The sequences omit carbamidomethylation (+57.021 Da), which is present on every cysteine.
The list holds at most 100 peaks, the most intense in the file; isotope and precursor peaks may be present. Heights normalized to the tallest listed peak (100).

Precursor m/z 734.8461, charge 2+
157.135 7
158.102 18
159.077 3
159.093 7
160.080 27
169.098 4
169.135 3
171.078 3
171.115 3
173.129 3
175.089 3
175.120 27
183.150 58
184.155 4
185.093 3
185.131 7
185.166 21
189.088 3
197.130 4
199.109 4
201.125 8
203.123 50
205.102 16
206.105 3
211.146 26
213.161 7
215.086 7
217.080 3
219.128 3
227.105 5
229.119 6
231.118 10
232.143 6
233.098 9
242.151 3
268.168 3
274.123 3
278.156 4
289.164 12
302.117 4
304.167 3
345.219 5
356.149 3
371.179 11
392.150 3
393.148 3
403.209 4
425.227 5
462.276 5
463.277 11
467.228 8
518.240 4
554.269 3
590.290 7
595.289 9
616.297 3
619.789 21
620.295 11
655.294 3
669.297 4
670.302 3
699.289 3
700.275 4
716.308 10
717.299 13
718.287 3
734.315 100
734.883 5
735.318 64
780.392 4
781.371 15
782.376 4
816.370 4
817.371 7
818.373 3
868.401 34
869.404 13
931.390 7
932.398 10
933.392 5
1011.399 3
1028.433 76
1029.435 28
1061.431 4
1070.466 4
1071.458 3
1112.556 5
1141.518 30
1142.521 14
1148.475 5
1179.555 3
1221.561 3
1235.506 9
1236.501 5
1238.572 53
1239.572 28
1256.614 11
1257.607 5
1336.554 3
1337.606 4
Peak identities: y1 = 175.12, y2 = 304.17, y3 = 467.23, y4 = 595.29, y5 = 781.37, y6 = 868.40, y7 = 1028.43, y8 = 1141.52, y9 = 1238.57, y9(2+) = 619.79, b2 = 231.12, y7-NH3 = 1011.40, a2 = 203.12, int. VP-CO = 169.14, int. PL-CO = 183.15, int. VP = 197.13, int. PL = 211.15, int. LC = 274.12, int. PLC = 371.18, imm W = 159.09, int. PL-CO isotope = 184.16, y9(2+) isotope = 620.30, y5 isotope = 782.38, y6 isotope = 869.40, y7 isotope = 1029.44, y8 isotope = 1142.52, y9 isotope = 1239.57
Candidate sequences:
* MVPLCSWQYER	0.99
Modified residues: only the fixed ones
Elemental formula: C65H97N17O18S2
Monoisotopic mass: 1467.6639 Da
Error: +9.4 ppm
Explained intensity: 49%
Bond coverage: 9 of 10
From protein: carnitine O-palmitoyltransferase (101737109, A0A8R2AIX3)
Position in protein: 299-309
Taxon: Bombyx mori
Neutral mass: 1467.678 Da
Cleavage: one end was not made by the enzyme

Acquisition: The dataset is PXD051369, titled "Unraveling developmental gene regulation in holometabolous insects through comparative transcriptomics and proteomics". The analysed material came from Bombyx mori. Conditions of this sample: material: whole animal; time: egg, freshly laid (white); stage: egg. Protease for the digest: trypsin. Spectra were recorded on Orbitrap Exploris 480 using HCD fragmentation.